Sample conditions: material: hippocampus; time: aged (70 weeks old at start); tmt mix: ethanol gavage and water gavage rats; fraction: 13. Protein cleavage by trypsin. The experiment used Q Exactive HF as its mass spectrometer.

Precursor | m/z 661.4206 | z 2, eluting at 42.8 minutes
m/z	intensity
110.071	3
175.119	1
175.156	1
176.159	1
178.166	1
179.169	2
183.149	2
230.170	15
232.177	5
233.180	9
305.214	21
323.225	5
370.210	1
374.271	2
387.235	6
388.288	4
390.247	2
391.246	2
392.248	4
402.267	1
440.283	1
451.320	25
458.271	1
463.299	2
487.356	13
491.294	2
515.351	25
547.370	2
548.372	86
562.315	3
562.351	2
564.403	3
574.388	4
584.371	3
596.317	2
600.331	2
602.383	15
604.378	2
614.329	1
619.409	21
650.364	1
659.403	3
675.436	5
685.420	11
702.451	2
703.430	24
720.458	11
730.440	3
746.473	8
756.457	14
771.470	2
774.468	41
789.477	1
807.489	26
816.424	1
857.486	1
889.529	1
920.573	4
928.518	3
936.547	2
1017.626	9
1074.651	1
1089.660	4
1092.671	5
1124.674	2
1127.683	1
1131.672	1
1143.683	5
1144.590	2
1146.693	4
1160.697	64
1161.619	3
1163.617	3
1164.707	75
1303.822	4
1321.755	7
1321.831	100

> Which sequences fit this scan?
  (+304.21)-PISTAPK(+304.21) (near certain, 99%)

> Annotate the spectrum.
y1 = 451.320 | y2 = 548.372 | y3 = 619.409 | y4 = 720.458 | y5 = 807.489 | y6 = 920.573 | b1 = 402.267 | b2 = 515.351 | b3 = 602.383 | b4 = 703.430 | b5 = 774.468 | y4-H2O = 702.451 | y5-H2O = 789.477 | b3-H2O = 584.371 | b4-H2O = 685.420 | b5-H2O = 756.457 | a1 = 374.271 | a2 = 487.356 | a3 = 574.388 | a4 = 675.436 | a5 = 746.473 | precursor = 1321.831 | tag ion = 305.214

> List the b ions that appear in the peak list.
b1, b2, b3, b4 and b5.

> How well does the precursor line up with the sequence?
Referenced to the computed m/z of 661.4204, the error is +0.3 ppm.